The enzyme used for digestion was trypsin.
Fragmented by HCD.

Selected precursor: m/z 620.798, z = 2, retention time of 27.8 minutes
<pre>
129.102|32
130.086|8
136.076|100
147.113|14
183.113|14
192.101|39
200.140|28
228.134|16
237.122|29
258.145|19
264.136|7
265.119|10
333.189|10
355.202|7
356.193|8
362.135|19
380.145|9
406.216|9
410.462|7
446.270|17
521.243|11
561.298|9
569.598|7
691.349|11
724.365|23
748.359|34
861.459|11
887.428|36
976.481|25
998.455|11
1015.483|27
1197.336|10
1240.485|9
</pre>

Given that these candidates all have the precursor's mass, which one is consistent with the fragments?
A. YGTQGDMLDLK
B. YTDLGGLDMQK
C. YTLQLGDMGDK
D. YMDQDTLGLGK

Candidate B, YTDLGGLDMQK. The counts of b and y ions that match are 1 for A, 9 for B, 3 for C and 1 for D.

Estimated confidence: 0.99
Fragment annotation: y1-H2O 129.10, y1-NH3 130.09, immonium Y 136.08, y1 147.11, int(LGG) 228.13, a2 237.12, y2-NH3 258.15, b2 265.12, b3-H2O 362.14, b3 380.15, y3 406.22, y4 521.24, y6 691.35, y7 748.36, y8 861.46, y9 976.48